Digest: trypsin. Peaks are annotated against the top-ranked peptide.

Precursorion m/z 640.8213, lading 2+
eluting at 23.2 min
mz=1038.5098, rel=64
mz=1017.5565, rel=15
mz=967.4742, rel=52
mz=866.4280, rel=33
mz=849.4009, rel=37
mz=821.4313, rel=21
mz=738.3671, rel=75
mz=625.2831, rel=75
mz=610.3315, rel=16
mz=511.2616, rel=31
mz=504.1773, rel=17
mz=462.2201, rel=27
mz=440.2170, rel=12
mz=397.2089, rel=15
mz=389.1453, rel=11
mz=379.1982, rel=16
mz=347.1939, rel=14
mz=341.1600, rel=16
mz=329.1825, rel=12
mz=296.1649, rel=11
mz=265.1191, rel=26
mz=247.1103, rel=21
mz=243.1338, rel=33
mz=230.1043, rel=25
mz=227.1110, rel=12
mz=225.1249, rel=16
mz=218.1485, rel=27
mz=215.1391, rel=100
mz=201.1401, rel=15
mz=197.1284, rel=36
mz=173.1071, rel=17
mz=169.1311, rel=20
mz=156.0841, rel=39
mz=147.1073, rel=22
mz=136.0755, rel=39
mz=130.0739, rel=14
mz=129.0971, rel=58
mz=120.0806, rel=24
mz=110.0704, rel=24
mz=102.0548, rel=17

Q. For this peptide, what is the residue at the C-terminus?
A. Lysine, i.e. K.

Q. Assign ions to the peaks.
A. y(2) +AK at 218.1485, y(3) +E at 347.1939, y(4) +D at 462.2201, y(5) +Y at 625.2831, y(6) +I at 738.3671, y(7) +Q at 866.4280, y(8) +T at 967.4742, y(9) +A at 1038.5098, b(2) +EL at 243.1338, y(3)-H2O at 329.1825, y(7)-NH3 at 849.4009, b(2)-H2O at 225.1249, b(4)-H2O at 397.2089, a(1) at 102.0548, a(2) at 215.1391, immonium Y at 136.0755

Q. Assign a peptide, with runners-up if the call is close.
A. ELATQIYDEAK (0.99)